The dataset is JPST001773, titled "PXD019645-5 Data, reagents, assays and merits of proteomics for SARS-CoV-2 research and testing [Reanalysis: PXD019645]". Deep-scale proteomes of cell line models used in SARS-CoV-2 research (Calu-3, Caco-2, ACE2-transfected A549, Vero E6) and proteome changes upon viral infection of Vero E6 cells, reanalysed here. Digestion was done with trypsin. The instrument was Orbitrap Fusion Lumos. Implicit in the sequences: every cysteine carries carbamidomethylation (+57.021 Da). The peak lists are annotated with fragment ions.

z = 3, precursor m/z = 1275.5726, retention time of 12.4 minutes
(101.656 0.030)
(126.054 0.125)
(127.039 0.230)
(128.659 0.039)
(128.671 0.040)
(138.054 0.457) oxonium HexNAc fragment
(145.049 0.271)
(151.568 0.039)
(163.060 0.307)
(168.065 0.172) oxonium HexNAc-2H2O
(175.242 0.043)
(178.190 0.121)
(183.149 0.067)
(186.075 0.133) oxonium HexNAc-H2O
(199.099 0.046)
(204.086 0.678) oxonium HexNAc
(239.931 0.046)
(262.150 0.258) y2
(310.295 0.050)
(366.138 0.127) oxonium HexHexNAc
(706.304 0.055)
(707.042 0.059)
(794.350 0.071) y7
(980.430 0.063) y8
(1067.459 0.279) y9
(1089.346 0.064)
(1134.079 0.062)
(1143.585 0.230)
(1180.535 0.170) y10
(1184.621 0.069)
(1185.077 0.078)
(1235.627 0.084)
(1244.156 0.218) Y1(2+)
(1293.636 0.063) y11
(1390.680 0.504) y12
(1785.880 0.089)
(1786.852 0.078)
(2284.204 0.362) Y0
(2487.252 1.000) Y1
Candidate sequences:
  KVN[+1540.5285]GTPSPIPIISWCGSLDSR - 90%
Modified residues: an N-glycan of composition HexNAc2Hex7 on N3
Molecular formula: C158H258N30O76S
Monoisotopic mass: 3823.6967 Da
Mass error: -0.2 ppm
Share of listed intensity explained: 66%
Bonds covered: 7 of 20
Measured neutral mass: 3823.696 Da